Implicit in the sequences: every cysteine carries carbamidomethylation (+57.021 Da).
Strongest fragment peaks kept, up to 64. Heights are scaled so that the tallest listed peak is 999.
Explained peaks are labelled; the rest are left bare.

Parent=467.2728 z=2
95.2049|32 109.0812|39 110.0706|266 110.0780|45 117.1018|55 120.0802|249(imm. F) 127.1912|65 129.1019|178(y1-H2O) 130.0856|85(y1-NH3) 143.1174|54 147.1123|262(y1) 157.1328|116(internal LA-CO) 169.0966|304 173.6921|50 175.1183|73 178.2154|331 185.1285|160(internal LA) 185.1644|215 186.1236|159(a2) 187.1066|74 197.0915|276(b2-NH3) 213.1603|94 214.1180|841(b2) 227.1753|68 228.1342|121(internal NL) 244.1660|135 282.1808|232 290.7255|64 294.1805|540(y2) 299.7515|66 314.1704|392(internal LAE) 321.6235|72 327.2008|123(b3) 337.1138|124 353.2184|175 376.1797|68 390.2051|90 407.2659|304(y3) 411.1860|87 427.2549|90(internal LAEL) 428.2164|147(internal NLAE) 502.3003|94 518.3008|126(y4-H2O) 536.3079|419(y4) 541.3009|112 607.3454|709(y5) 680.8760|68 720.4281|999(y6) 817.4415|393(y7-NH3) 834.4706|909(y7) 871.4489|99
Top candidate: VNLAELFK
Confidence: very high, 99%
Modified residues: none
Molecular formula: C44H72N10O12
Monoisotopic mass: 932.5331 Da
Precursor error: -2.2 ppm
Share of listed intensity explained: 70%
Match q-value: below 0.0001
Neutral mass: 932.531 Da
Residues whose order the peaks leave open: none

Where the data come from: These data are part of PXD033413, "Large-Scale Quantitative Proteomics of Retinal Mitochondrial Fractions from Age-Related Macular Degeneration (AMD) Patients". Taxonomy: Homo sapiens. Recorded for this sample: material: retinal pigment epithelium, organelle-enriched fraction; clinical group: no AMD (Minnesota Grading System stage 1). The protease used was trypsin. Which instrument? Orbitrap Fusion Lumos.